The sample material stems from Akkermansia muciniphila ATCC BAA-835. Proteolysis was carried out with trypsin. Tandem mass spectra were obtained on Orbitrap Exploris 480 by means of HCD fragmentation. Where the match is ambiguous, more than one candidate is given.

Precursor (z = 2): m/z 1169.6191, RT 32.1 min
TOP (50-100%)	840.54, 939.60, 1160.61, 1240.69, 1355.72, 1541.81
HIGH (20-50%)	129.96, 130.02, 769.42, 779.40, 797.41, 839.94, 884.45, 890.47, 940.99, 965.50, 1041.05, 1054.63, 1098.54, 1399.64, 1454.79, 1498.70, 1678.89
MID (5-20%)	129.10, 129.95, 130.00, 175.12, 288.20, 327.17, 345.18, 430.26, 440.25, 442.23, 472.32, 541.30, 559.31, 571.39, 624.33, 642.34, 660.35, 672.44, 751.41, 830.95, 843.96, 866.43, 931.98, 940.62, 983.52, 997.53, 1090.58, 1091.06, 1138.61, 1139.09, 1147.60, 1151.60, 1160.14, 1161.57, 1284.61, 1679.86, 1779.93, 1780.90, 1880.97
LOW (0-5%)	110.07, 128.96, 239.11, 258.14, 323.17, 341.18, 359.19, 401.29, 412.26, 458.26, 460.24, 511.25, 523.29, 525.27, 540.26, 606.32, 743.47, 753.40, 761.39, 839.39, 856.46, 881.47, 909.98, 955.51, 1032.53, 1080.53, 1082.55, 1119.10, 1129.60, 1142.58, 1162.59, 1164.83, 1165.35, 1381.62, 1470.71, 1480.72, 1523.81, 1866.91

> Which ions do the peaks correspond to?
* 110.07 = imm. H
* 175.12 = y1
* 239.11 = TH internal
* 258.14 = b3
* 288.20 = y2
* 327.17 = b4-H2O
* 345.18 = b4
* 401.29 = y3
* 430.26 = a5
* 440.25 = b5-H2O
* 458.26 = b5
* 472.32 = y4
* 541.30 = b6-H2O
* 559.31 = b6
* 571.39 = y5
* 642.34 = b7-H2O
* 660.35 = b7
* 672.44 = y6
* 743.47 = y7
* 769.42 = a8
* 779.40 = b8-H2O
* 797.41 = b8
* 839.94 = y16++
* 856.46 = a9
* 866.43 = b9-H2O
* 884.45 = b9
* 890.47 = y17++
* 931.98 = y18-H2O++
* 939.60 = y9
* 940.99 = y18++
* 965.50 = b10-H2O
* 983.52 = b10
* 997.53 = y19++
* 1032.53 = y20-NH3++
* 1041.05 = y20++
* 1054.63 = y10
* 1080.53 = b11-H2O
* 1082.55 = b22++
* 1090.58 = y21++
* 1098.54 = b11
* 1119.10 = y22++
* 1160.61 = prec-H2O++
* 1240.69 = y12
* 1284.61 = b13
* 1355.72 = y13
* 1381.62 = b14-H2O
* 1399.64 = b14
* 1454.79 = y14
* 1470.71 = a15
* 1498.70 = b15
* 1523.81 = y15-H2O
* 1541.81 = y15
* 1678.89 = y16
* 1779.93 = y17
* 1866.91 = b19
* 1880.97 = y18

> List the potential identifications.
1. TGVSITTHSVDADDVPATVALIR (0.99)

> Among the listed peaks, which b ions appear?
b3, b4, b5, b6, b7, b8, b9, b10, b11, b13, b14, b15, b19 and b22.

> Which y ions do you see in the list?
y1, y2, y3, y4, y5, y6, y7, y9, y10, y12, y13, y14, y15, y16, y17, y18, y19, y20, y21 and y22.

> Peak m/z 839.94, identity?
For m/z 839.94, the assignment is y16++: the last 16 residues (HSVDADDVPATVALIR), charge 2+.